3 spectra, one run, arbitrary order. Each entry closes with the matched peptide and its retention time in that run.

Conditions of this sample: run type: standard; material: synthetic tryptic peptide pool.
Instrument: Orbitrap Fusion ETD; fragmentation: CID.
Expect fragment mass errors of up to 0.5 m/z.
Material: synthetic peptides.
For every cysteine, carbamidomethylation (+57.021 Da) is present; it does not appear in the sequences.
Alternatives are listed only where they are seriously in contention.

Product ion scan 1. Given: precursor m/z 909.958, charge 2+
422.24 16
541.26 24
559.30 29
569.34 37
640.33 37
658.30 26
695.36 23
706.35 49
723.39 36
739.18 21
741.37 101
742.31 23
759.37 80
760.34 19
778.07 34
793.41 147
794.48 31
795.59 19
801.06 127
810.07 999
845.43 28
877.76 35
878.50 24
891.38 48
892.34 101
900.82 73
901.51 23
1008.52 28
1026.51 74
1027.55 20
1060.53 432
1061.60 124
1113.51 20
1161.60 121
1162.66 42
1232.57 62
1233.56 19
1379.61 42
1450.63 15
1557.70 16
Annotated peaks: b5-H2O 422.24 | a6 559.30 | b6-H2O 569.34 | b7-H2O 640.33 | b7 658.30 | y7 706.35 | b8-H2O 741.37 | b8 759.37 | b8 isotope 760.34 | y8 793.41 | y8 isotope 794.48 | y17-H2O++ 801.06 | y17++ 810.07 | y9 892.34 | b11-H2O 1008.52 | b11 1026.51 | b11 isotope 1027.55 | y11 1060.53 | y11 isotope 1061.60 | b12 1113.51 | y12 1161.60 | y12 isotope 1162.66 | y13 1232.57 | y13 isotope 1233.56 | y14 1379.61 | b17 1557.70
Peptide: SLPAAM(ox)ATPAVSGSNSVSR [secure]
RT (min): 26.2

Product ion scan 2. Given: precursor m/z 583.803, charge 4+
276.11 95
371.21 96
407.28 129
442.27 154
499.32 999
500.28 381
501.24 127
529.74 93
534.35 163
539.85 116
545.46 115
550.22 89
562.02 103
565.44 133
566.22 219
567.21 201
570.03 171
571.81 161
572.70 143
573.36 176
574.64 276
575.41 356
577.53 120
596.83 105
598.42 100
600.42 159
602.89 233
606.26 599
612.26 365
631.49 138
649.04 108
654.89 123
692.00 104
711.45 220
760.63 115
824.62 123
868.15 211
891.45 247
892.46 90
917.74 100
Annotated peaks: y3 371.21 | b7++ 407.28 | y4 442.27 | y5 499.32 | y5 isotope 500.28 | b14+++ 550.22 | b10++ 565.44 | y6 598.42 | b16+++ 612.26 | b18+++ 654.89 | y14++ 760.63 | b14++ 824.62 | b15++ 868.15 | b16++ 917.74
Peptide: TVHYNPTSTKHFSFSVGAVPR [secure]
RT (min): 31.2

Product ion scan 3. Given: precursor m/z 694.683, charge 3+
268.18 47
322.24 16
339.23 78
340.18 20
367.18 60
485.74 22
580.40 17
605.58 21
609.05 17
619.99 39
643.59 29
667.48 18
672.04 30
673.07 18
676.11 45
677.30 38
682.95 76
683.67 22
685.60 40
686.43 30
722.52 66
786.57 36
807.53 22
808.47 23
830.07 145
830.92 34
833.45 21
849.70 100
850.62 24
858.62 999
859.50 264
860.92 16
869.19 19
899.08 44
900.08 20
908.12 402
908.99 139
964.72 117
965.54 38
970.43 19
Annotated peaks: b3 268.18 | a4 339.23 | b4 367.18 | y9++ 485.74 | y12++ 672.04 | y14++ 786.57 | y15++ 830.07 | y8 833.45 | y16-H2O++ or y16-NH3++ 849.70 | y16++ 858.62 | y17++ 908.12 | y18++ 964.72
Peptide: GPLVGSQTCLVHQAEGTAEK [secure]
RT (min): 30.1